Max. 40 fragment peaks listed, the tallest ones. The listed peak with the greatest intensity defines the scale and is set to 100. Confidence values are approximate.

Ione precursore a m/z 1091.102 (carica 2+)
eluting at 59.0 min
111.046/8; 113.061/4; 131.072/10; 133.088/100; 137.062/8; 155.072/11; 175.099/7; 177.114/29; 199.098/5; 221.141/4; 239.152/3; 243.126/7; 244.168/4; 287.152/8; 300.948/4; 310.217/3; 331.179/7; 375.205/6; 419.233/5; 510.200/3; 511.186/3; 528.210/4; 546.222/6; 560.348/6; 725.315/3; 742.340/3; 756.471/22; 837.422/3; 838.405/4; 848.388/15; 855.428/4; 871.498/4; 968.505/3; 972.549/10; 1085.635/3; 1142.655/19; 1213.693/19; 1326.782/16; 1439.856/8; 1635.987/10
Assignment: TADGNSPVILAGITDPVGSGLVK
How sure: 0.90
Other contenders: none
Theoretical neutral mass: 2180.1689 Da; Share of listed intensity explained: 37%; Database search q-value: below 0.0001; Order not fixed by the main ion series: T1-S6, P7-V8, P16-V17, G18-K23
Explained peaks: 310.217 -> int(PVI), 528.210 -> b6-H2O, 546.222 -> b6, 560.348 -> y6, 725.315 -> b8-NH3, 742.340 -> b8, 756.471 -> y8, 837.422 -> b9-H2O, 838.405 -> b9-NH3, 855.428 -> b9, 871.498 -> y9, 972.549 -> y10, 1085.635 -> y11, 1142.655 -> y12, 1213.693 -> y13, 1326.782 -> y14, 1439.856 -> y15, 1635.987 -> y17

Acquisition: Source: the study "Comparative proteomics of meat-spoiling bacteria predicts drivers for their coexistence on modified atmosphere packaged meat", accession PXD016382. Conditions of this sample: material: bacterial cells; medium: meat simulation medium; time: exponential growth phase. The digest was prepared with trypsin. The fragmentation method was HCD, and the measurements were made on Q Exactive HF-X.